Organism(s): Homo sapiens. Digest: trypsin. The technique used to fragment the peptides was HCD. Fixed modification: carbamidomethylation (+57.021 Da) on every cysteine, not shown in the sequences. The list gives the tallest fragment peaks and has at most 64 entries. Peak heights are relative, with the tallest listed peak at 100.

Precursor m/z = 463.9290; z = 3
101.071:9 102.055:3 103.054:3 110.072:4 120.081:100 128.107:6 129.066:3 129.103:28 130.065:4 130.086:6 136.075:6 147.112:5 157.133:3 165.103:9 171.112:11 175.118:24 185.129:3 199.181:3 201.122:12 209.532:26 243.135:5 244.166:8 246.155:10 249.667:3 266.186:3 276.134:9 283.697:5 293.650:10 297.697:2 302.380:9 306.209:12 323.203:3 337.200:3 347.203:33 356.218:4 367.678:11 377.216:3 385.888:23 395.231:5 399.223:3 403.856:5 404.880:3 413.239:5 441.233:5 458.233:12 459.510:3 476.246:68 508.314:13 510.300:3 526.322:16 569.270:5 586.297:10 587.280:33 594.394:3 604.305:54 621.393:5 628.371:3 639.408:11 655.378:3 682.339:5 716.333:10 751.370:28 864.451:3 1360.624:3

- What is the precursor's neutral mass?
  1388.765 Da, the result of (m/z minus 1.00728) times 3.

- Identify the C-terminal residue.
  Arginine, symbol R.

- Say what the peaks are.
  175.12 y1 +R; 246.16 y2 +A; 347.20 y3 +T; 476.25 y4 +E; 604.31 y5 +Q; 751.37 y6 +F; 864.45 y7 +I; 413.24 b3 +[Acetyl]-LKE; 526.32 b4 +L; 639.41 b5 +I; 165.10 y3-H2O^2+; 458.23 y4-H2O; 586.30 y5-H2O; 587.28 y5-NH3; 293.65 y5-H2O^2+; 367.68 y6-NH3^2+; 266.19 b2-H2O; 395.23 b3-H2O; 508.31 b4-H2O; 621.39 b5-H2O; 128.11 a1; 243.14 internal EL; 276.13 internal FQ; 356.22 internal ELI; 101.07 imm Q; 102.06 imm E; 120.08 imm F

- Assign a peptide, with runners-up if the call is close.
  [Acetyl]-LKELIFQETAR
Assignment confidence: 0.99
Alternatives: none

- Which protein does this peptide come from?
  Mitogen-activated protein kinase 3 (MAPK3, P27361), residues 360 to 370.